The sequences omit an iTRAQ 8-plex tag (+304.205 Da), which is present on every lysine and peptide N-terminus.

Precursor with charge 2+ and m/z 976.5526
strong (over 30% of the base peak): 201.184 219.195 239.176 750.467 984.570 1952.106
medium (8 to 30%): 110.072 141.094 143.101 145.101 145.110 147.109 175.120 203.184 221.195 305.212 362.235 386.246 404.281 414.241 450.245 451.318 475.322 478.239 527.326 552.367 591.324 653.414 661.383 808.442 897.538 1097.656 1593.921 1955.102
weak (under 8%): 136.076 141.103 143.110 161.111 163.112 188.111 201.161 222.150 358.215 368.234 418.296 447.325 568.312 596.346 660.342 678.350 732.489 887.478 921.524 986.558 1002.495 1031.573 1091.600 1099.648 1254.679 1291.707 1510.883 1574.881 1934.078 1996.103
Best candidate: GIADFLSTYQTK
Probability: 80%
Labelled peaks:
imm(Y): 136.076
cleaved tag: 305.212
b1: 362.235
a2: 447.325
y1: 451.318
b2: 475.322
y2: 552.367
b4: 661.383
b5: 808.442
b6: 921.524
y6: 1031.573
b8-H2O: 1091.600
b9-H2O: 1254.679
y8: 1291.707
parent: 1952.106

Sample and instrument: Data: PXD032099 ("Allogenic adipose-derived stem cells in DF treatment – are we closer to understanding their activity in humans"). organism=Homo sapiens. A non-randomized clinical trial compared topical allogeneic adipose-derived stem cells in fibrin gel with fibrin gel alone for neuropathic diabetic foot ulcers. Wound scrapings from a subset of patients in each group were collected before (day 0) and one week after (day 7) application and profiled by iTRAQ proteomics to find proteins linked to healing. Recorded for this sample: material: wound scraping; clinical group: neuropathic diabetic foot ulcer. The proteins had been digested by trypsin. Recorded on Q Exactive. Fragments with a clear isotope pattern were recalculated as singly charged ions.